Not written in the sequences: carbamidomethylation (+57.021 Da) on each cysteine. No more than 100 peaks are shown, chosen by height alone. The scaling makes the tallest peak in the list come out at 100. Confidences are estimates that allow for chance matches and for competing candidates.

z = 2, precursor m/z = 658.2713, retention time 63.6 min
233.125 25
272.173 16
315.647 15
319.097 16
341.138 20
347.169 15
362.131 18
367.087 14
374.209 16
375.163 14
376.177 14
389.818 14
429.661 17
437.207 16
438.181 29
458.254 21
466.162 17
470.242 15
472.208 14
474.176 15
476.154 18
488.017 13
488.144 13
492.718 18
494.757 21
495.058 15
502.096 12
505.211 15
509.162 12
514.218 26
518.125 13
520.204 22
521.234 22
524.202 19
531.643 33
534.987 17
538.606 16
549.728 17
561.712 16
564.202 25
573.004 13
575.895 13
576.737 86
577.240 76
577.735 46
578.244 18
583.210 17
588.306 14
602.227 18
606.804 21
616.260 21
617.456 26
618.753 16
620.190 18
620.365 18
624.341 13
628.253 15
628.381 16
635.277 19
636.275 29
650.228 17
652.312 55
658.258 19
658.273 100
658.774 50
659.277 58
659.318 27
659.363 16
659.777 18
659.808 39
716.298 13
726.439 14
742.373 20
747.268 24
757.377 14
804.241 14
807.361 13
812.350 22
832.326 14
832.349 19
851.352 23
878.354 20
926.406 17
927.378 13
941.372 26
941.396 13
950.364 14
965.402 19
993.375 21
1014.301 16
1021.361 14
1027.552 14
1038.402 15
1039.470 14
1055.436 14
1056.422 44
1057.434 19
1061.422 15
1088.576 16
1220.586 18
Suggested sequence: YPNECTLCMK
Match confidence: 0.99
Also possible: nothing close
Precursor error: -9.6 ppm | Cleavages seen: 7 of 9 | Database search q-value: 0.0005 | Specificity: one end was not made by the enzyme
Ion assignments:
ion	m/z
y(3)	438.18
y(5)	652.31
y(6)	812.35
y(7)	941.40
y(8)	1055.44
y(9)++	576.74
b(3)	375.16
b(7)	878.35
b(8)	1038.40
y(5)-NH3	635.28
b(6)-H2O	747.27
b(8)-NH3	1021.36
a(2)	233.13
a(3)	347.17
precursor++	658.27
y(9)++ isotope	577.24
precursor++ isotope	658.77
precursor++ 2nd isotope	659.28
precursor++ 3rd isotope	659.78

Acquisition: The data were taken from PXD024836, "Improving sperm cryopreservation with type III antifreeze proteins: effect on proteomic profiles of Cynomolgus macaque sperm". The study asks how antifreeze protein III (AFP III) protects cynomolgus macaque sperm during cryopreservation. Sperm proteomes of three groups were compared: fresh sperm, sperm frozen-thawed without AFP III, and sperm frozen-thawed with 0.1 µg/ml AFP III. The sample: organism: Macaca fascicularis; material: sperm. Cleavage enzyme: trypsin. Source instrument: timsTOF Pro.